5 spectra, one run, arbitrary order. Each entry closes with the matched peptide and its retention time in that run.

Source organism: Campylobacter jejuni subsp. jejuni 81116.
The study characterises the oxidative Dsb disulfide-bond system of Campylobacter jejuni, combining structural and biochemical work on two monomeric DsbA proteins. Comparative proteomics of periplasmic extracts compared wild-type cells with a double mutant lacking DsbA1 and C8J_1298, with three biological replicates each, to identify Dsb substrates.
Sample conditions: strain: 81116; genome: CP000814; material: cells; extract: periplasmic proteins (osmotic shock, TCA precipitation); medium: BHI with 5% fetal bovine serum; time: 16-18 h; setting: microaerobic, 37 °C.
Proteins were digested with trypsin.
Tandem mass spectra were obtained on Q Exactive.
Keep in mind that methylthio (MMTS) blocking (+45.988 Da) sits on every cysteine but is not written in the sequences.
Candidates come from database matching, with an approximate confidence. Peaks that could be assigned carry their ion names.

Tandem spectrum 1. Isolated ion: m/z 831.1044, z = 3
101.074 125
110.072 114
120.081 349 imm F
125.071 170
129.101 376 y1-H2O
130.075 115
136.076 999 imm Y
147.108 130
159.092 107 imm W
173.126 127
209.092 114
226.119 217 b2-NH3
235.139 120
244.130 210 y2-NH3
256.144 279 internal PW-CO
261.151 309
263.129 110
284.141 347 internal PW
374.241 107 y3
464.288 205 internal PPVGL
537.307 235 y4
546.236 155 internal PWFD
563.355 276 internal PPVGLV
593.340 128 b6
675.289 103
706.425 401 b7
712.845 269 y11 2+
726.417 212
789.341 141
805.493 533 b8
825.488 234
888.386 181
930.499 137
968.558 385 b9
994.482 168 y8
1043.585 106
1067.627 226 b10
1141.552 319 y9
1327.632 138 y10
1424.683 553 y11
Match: NKPPVGLVYVPWFDENVYINK, confident
Elution time: 144.6 minutes

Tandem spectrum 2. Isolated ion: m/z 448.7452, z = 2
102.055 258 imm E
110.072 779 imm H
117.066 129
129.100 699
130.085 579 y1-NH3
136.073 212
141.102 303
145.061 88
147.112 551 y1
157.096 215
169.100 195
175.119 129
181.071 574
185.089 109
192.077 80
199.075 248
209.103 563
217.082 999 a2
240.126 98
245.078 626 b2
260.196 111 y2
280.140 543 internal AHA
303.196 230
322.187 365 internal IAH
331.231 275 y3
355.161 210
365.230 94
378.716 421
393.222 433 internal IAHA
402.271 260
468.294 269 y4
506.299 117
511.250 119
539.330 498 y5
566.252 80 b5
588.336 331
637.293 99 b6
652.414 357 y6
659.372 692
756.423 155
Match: DEIAHALK, confident
Elution time: 31.4 minutes

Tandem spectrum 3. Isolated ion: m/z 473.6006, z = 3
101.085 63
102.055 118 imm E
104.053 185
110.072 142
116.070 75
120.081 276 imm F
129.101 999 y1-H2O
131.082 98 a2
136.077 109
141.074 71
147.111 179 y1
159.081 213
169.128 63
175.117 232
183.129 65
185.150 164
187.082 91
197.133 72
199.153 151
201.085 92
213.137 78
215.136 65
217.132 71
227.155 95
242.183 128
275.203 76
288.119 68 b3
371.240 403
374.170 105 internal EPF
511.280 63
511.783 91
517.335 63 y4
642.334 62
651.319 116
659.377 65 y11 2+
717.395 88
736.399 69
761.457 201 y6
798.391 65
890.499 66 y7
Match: TGELKEPFELKK, confident
Elution time: 58.0 minutes

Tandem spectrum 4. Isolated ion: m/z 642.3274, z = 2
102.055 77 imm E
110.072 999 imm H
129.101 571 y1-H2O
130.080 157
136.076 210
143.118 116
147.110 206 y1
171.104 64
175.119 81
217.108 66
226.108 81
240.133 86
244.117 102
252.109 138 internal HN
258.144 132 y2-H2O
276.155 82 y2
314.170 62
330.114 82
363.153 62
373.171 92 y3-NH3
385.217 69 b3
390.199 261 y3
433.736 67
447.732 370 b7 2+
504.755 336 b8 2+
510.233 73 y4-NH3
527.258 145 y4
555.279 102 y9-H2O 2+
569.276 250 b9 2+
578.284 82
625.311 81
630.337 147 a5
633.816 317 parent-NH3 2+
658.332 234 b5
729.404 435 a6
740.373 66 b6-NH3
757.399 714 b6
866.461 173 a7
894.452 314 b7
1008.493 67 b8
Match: RVESWVHNEK, confident
Elution time: 25.1 minutes

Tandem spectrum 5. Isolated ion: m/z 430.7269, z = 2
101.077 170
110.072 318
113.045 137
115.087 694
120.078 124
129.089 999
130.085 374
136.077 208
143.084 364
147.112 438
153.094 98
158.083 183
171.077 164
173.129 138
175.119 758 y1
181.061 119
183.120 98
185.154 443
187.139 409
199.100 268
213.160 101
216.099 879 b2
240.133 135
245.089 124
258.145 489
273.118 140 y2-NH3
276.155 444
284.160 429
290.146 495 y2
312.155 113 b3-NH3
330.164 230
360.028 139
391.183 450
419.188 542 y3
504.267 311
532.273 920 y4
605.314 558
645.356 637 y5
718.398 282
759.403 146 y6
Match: TNILEDR, confident
Likely also present: AALTIDEK (2+, m/z 430.74): y1 147.112, y2 276.155, y3 391.183, y4 504.267, y5 605.314, y6 718.398
Elution time: 42.4 minutes